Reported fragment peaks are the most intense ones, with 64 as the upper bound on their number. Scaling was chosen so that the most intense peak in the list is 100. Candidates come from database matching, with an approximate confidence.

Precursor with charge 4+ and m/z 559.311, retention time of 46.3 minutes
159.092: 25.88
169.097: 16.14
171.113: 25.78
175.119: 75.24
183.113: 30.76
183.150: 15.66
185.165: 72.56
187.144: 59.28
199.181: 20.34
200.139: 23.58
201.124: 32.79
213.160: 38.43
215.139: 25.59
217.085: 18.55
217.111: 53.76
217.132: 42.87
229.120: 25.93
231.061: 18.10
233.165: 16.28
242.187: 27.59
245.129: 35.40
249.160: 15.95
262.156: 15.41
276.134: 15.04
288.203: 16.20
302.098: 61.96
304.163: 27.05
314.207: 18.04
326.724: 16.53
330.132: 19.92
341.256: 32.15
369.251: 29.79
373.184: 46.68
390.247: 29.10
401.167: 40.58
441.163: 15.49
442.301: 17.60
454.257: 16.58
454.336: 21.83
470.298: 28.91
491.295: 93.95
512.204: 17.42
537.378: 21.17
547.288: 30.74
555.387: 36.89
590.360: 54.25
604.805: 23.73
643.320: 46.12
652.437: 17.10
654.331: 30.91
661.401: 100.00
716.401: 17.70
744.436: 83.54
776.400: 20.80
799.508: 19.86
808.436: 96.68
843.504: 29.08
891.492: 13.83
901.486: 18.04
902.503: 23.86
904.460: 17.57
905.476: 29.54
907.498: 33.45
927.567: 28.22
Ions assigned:
y1 +R 175.119
y3 +SK 390.247
y4 +T 491.295
y5 +V 590.360
y6 +A 661.401
y7 +M(ox) 808.436
y8 +V 907.498
y8++ 454.257
y10++ +DA 547.288
y11++ +D 604.805
y12++ +V 654.331
b2 +LK 242.187
b3 +V 341.256
b4 +L 454.336
b5 +T 555.387
b6 +P 652.437
b6++ 326.724
b7 +F 799.508
b8 +Q 927.567
y7-CH4SO 744.436
y8-CH4SO 843.504
b5-H2O 537.378
int. DDA 302.098
int. VLT 314.207
int. VDD 330.132
int. VDDA 401.167
int. KVLT 442.301
Peptide: LKVLTPFQVDDAVM(ox)AVTSKR (confident, 99%)
Modifications: oxidation on M14 | Chemical formula: C99H168N26O30S | Monoisotopic mass: 2233.2140 Da | Cleavages seen: 16 of 19 | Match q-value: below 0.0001 | Measured neutral mass: 2233.215 Da | Order taken from the database: L1-K2, D11-A12, S18-K19

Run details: The specimen is from Giardia duodenalis assemblage B. Trophozoite pellets lysed in 8 M urea, reduced, alkylated, acetone precipitated, trypsin digested; 500 ng injected in triplicate on EASY-nLC 1000 C18 60 min gradient, Q Exactive HF, top-15 data-dependent acquisition. Sample conditions: strain: WBC6; material: trophozoites; genotype: wild type (untransfected); medium: modified TYI-S-33. Digestion of the proteins employed trypsin. The instrument in this experiment was Q Exactive HF; ions were fragmented by HCD.